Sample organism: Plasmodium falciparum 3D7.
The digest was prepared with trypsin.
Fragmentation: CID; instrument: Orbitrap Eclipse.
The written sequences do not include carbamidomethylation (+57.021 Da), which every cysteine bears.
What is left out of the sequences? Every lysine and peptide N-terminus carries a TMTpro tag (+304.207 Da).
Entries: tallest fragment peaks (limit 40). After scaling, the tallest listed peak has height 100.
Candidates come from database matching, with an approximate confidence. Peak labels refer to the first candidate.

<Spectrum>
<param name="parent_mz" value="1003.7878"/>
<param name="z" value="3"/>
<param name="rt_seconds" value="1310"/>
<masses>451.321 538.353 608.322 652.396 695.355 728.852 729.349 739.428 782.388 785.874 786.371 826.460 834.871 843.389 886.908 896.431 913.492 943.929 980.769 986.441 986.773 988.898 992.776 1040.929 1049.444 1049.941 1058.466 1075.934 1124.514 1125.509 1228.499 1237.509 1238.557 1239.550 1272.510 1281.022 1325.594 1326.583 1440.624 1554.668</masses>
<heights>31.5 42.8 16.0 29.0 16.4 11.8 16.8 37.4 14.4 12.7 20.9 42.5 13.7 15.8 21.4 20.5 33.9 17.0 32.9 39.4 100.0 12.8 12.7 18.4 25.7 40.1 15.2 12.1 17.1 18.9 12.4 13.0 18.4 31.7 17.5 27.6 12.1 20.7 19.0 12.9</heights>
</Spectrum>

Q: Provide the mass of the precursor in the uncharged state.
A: 3008.342 Da, i.e. (m/z − 1.00728) × 3.

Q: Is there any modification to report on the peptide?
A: No, there is none to report.

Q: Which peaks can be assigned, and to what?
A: 451.321 is y1 +K | 538.353 is y2 +S | 652.396 is y3 +N | 739.428 is y4 +S | 826.460 is y5 +S | 913.492 is y6 +S | 728.852 is y11(2+) | 785.874 is y12(2+) +N | 608.322 is b3 +DTS | 695.355 is b4 +S | 782.388 is b5 +S | 896.431 is b6 +N | 1124.514 is b8 +NN | 1238.557 is b9 +N | 1325.594 is b10 +S | 729.349 is y11(2+) iso1 | 786.371 is y12(2+) iso1 | 1125.509 is b8 iso1

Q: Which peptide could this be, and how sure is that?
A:
  DTSSSNNNNSNNNNNNSSSSNSK (confidence 0.99)

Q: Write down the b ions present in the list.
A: b3, b4, b5, b6, b8, b9 and b10.

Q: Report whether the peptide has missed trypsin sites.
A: Count: 0.

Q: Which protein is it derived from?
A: Eukaryotic translation initiation factor 5, putative (PF3D7_1206700, Q8I5X8), residues 219 to 241.